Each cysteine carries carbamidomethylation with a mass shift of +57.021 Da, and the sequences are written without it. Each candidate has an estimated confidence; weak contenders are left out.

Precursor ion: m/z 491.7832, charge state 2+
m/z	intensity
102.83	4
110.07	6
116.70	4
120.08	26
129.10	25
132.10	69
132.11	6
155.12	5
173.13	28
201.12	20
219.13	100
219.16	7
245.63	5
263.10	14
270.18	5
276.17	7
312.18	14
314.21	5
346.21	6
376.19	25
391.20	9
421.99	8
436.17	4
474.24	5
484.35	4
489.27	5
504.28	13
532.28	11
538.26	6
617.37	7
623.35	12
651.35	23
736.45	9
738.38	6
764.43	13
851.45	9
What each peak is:
132.10: y1
219.13: y2
276.17: b2
391.20: b3
538.26: b4
651.35: b5
764.43: b6
201.12: y2-H2O
314.21: y3-H2O
623.35: a5
263.10: internal DF
376.19: internal DFL
504.28: internal KDFL
120.08: immonium F
Candidate: FKDFLLSL
Confidence: 99%
Molecular formula: C49H75N9O12; Theoretical neutral mass: 981.5535 Da; Mass error: -1.7 ppm; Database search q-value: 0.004; Protein: Kinectin 1 (Ktn1, A0A8C2MDD5); Organism: Cricetulus griseus; Specificity: one end was not made by the enzyme

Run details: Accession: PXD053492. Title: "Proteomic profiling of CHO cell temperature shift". Sample source (organism): Cricetulus griseus. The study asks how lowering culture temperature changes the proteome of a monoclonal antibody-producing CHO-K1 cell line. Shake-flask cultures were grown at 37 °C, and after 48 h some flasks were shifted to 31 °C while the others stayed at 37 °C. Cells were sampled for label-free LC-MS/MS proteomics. Experimental condition: strain: CHO-K1 (monoclonal antibody producing); material: cells; medium: SFM-II; treatment: 37 °C (no shift). Proteins were digested with trypsin. The instrument in this experiment was Orbitrap Eclipse; ions were fragmented by HCD.